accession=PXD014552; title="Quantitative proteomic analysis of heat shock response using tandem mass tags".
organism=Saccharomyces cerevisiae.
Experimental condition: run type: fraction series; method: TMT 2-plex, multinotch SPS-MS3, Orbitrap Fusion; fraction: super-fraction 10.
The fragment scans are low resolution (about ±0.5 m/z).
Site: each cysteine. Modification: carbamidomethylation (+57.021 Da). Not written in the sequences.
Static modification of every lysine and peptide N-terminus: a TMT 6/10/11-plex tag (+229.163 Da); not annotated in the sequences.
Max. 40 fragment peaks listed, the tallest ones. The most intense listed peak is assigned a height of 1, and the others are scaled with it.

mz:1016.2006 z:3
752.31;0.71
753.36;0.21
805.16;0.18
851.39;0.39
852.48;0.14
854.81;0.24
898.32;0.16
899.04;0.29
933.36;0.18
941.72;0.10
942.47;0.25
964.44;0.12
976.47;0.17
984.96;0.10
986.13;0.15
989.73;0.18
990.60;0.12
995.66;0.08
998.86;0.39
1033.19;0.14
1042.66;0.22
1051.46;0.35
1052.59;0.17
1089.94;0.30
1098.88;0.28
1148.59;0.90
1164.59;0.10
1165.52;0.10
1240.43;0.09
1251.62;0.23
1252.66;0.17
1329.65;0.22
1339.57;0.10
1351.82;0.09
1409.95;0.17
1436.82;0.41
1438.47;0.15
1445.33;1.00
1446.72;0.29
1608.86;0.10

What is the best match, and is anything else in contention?
CCSDVFNQVVKSISIVGSYVGNR - 0.99

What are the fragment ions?
964.44: y9; 1051.46: y10; 1164.59: y11; 1251.62: y12; 1608.86: y13; 805.16: y13++; 854.81: y14++; 1329.65: y22++; 1240.43: b8; 1339.57: b9; 1438.47: b10; 898.32: b11++; 942.47: b12++; 998.86: b13++; 1436.82: b22++; 1033.19: b14-H2O++; 752.31: y7 or b4; 851.39: y8 or b5; 1098.88: y18++ or b15++; 1148.59: y19++ or b16++; 1052.59: y10 13C; 1252.66: y12 13C

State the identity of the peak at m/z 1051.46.
You are looking at y10 at m/z 1051.46, which corresponds to the last 10 residues (SIVGSYVGNR), charge 1+.

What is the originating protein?
Alcohol dehydrogenase 1 (ADH1, P00330), residues 277 to 299.

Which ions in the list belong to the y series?
y9, y10, y11, y12, y13, y14 and y22.

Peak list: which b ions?
b8, b9, b10, b11, b12, b13 and b22.